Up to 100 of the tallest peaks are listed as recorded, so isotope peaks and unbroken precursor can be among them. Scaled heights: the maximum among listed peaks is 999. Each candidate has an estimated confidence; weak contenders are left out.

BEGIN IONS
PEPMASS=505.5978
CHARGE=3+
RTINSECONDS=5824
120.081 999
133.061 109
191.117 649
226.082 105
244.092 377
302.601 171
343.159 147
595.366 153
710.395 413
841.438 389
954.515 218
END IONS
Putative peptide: AFDQVLMDVALHR (confidence 0.90)
Modifications: none
Molecular formula: C67H107N19O19S
Theoretical neutral mass: 1513.7711 Da
Precursor error: +0.3 ppm
Matched intensity: 90%
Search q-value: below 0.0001
Neutral mass: 1513.772 Da
Order taken from the database: A1-V5, V9-R13
Assigned peaks: 120.081 -> F immonium, 191.117 -> a2, 244.092 -> int. DQ, 343.159 -> int. DQV, 595.366 -> y5, 710.395 -> y6, 841.438 -> y7, 954.515 -> y8

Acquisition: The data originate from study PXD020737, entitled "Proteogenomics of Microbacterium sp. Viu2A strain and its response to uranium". Sample species: Microbacterium sp. Peptides were generated by digestion with trypsin. Instrument | Q Exactive HF.